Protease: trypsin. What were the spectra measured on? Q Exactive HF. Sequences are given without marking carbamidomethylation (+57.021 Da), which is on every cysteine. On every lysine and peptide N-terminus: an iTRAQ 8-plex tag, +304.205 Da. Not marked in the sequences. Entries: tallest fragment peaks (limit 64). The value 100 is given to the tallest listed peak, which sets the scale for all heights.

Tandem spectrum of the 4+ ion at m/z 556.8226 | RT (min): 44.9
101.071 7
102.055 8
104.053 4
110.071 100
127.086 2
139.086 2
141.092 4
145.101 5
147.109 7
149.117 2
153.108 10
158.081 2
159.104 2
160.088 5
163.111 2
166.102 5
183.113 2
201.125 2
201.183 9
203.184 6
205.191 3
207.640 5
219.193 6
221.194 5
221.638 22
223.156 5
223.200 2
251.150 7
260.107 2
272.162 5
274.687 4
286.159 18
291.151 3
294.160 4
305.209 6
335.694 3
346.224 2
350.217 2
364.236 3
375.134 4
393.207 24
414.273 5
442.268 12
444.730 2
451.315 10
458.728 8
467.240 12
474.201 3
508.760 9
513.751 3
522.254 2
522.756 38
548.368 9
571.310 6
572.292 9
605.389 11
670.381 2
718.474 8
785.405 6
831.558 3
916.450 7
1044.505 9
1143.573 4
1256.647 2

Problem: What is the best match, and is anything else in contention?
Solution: HEVDMQVLHLLGPK
Estimated confidence: firm
Lower-ranked matches: none close

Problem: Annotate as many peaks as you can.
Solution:
451.315,y1
548.368,y2
274.687,y2 2+
605.389,y3
718.474,y4
831.558,y5
442.268,b1
221.638,b1 2+
571.310,b2
286.159,b2 2+
670.381,b3
335.694,b3 2+
785.405,b4
393.207,b4 2+
916.450,b5
458.728,b5 2+
1044.505,b6
522.756,b6 2+
1143.573,b7
572.292,b7 2+
1256.647,b8
513.751,b6-H2O 2+
414.273,a1
223.156,internal LH-CO
251.150,internal LH
260.107,internal MQ
350.217,internal VLH
364.236,internal LHL
375.134,internal DMQ
474.201,internal VDMQ
101.071,imm. Q
102.055,imm. E
104.053,imm. M
110.071,imm. H
305.209,cleaved tag

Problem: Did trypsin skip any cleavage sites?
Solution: No, none.

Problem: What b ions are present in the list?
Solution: b1, b2, b3, b4, b5, b6, b7 and b8.

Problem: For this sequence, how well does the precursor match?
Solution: Theoretical m/z = 556.8238, thus error = -2.1 ppm.